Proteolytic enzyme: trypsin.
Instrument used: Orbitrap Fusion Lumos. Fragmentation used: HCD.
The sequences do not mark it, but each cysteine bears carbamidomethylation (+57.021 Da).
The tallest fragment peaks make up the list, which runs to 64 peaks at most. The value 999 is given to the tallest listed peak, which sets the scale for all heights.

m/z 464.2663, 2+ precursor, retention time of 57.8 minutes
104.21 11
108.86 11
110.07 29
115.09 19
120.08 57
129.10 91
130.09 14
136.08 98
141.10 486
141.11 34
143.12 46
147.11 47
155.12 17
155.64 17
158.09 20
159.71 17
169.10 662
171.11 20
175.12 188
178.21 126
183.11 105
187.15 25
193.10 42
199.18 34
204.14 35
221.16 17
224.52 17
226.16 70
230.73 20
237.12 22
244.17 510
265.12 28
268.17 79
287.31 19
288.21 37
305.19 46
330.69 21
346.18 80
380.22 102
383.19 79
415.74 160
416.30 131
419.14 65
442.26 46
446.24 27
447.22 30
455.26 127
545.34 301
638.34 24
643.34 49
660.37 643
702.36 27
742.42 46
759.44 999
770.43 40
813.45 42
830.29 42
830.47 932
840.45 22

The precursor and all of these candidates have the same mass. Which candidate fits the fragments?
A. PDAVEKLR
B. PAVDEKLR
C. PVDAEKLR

PAVDEKLR (B).

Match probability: 0.99
Labelled peaks: 759.44 y6, 830.47 y7, 169.10 b2, 660.37 y5, 141.10 a2, 545.34 y4, 175.12 y1, 415.74 y7(2+), 416.30 y3, 380.22 y6(2+), 383.19 b4, 268.17 b3, 643.34 y5-17, 742.42 y6-17, 143.12 int AV-28, 813.45 y7-17, 288.21 y2, 330.69 y5(2+), 171.11 int AV, 158.09 y1-17